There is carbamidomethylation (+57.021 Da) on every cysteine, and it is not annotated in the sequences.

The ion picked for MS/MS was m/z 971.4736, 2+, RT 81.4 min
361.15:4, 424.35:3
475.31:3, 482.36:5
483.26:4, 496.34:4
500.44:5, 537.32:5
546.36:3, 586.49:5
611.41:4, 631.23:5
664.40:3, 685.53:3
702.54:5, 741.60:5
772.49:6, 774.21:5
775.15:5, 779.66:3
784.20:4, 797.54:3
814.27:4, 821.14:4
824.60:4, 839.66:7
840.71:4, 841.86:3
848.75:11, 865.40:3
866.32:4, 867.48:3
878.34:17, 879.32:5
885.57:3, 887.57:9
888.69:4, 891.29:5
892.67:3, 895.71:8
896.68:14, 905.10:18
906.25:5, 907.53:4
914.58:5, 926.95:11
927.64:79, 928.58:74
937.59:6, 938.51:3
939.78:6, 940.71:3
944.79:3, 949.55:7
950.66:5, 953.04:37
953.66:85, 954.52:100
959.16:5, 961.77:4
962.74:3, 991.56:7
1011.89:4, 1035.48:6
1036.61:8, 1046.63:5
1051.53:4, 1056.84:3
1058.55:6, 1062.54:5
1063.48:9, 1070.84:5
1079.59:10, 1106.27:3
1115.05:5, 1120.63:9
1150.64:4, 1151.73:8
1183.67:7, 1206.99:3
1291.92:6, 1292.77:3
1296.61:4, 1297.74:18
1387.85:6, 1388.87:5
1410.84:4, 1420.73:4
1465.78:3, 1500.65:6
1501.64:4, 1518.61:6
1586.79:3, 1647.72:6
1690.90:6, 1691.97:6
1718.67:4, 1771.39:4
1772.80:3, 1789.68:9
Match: EADESLNFEEQILEAAK(+6) - fairly high, 90%
Monoisotopic mass: 1940.9310 Da
Error: +0.8 ppm
Explained intensity: 12%
Bond coverage: 10 of 16
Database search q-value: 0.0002
Source protein: Talin-1 (Tln1, P26039)
Protein's organism: Mus musculus
Measured neutral mass: 1940.933 Da
Assignments: {"y4": 424.35, "y5": 537.32, "a8": 878.34, "y8": 907.53, "b9": 1035.48, "y9": 1036.61, "y10": 1183.67, "y11": 1297.74, "y12": 1410.84, "b13-H2O": 1500.65, "b13": 1518.61, "b14": 1647.72, "b15": 1718.67, "b16-NH3": 1772.80, "b16": 1789.68}

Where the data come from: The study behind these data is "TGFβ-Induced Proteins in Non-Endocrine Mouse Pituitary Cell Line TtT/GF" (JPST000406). Origin (species): Mus musculus. Conditions of this sample: strain: TtT/GF; material: cultured cells; silac mix: vehicle (light) and TGFβ (heavy); fraction: fraction 1. Peptides were produced with trypsin as the protease. Acquisition instrument: LTQ Orbitrap. Fragments were measured at unit resolution, so match them within 0.5 m/z.